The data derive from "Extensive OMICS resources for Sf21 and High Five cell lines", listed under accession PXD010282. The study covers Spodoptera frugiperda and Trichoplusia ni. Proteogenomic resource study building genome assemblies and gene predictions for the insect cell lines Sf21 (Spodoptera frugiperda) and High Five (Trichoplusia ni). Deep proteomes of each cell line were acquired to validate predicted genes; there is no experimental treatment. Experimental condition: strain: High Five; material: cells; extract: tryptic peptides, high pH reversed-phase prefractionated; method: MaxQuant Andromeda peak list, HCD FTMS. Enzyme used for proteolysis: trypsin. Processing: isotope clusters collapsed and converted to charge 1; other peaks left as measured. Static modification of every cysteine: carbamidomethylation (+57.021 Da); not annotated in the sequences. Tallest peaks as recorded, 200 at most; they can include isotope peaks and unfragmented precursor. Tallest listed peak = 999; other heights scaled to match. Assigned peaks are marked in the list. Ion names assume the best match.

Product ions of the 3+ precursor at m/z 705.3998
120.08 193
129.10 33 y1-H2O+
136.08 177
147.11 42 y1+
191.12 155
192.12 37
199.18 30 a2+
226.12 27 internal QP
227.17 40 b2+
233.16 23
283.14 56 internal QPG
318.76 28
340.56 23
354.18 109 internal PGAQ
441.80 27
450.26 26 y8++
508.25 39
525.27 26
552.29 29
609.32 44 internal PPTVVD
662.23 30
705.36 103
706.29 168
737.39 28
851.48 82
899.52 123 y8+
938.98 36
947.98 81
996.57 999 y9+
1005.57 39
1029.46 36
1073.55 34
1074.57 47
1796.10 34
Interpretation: LLAAEPGAQPGLPPTVVDQIK [fairly confident]
Chemical formula: C96H160N24O29; Calculated mass: 2113.1783 Da; Precursor mass error: -0.3 ppm; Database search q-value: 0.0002; Species: Trichoplusia ni; Observed mass: 2113.178 Da